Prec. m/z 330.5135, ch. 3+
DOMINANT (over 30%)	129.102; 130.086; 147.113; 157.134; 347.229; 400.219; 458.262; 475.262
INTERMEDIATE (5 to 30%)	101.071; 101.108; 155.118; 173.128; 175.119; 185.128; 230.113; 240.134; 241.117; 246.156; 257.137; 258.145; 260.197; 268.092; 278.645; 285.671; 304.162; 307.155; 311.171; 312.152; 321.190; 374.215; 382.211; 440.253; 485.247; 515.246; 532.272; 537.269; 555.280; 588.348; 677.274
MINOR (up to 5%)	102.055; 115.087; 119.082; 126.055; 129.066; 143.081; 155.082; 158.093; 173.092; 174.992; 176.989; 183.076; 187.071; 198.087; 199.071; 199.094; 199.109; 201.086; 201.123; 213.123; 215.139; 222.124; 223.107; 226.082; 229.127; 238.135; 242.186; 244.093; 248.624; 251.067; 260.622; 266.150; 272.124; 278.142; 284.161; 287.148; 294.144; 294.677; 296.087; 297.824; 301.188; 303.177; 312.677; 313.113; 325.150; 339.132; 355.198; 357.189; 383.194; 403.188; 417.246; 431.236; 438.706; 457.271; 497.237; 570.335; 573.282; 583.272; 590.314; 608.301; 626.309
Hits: {"KEAADQSLK": "99%"}
Calculated mass: 988.5189 Da; Backbone bonds with an ion: 6 of 8; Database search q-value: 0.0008; Neutral mass: 988.519 Da
What each peak is: 147.11 y1, 260.20 y2, 347.23 y3, 590.31 y5, 258.15 b2, 400.22 b4, 515.25 b5, 129.10 y1-H2O, 130.09 y1-NH3, 242.19 y2-H2O, 458.26 y4-NH3, 573.28 y5-NH3, 287.15 y5-NH3^2+, 240.13 b2-H2O, 241.12 b2-NH3, 311.17 b3-H2O, 312.15 b3-NH3, 382.21 b4-H2O, 383.19 b4-NH3, 497.24 b5-H2O, 101.11 a1, 301.19 a3, 272.12 EAA internal, 101.07 imm Q, 102.06 imm E

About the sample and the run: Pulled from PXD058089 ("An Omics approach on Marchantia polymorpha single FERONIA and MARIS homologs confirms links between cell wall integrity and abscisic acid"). The sample was sourced from Marchantia polymorpha. Sample details: run type: fraction series; material: thallus with rhizoids; pooled conditions: Tak-1, Tak-2, Mpfer-1, Mpmri-1; extract: strong cation exchange fractionation; fraction: SCX fraction 6. Cleaved with trypsin. These are HCD spectra acquired on Q Exactive Plus.